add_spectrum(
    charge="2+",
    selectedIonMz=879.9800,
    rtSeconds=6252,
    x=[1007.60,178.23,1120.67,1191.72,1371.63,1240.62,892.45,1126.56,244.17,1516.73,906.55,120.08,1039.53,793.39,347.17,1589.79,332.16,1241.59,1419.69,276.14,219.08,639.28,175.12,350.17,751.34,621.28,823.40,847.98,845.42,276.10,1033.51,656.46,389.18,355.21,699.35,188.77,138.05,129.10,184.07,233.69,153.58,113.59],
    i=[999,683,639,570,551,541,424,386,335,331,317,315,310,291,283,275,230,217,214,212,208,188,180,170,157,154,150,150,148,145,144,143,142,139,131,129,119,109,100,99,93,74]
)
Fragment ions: y1 at 175.12; y8 at 906.55; y9 at 1007.60; y10 at 1120.67; y11 at 1191.72; b3 at 350.17; b6 at 639.28; b3-H2O at 332.16; b6-H2O at 621.28; precursor-CH4SO²⁺ at 847.98; immonium F at 120.08
Peptide matches: {"TTFAM[Oxidation]AITSYALALIR": "90%"}
Formula: C80H131N19O23S; Theoretical neutral mass: 1757.9386 Da; Share of listed intensity explained: 35%; Measured neutral mass: 1757.945 Da; Stretches of unproven order: T1-F3, A4-M5, S9-I15

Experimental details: enzyme=trypsin. Fragmentation was carried out by HCD, with Orbitrap Fusion Lumos as the instrument.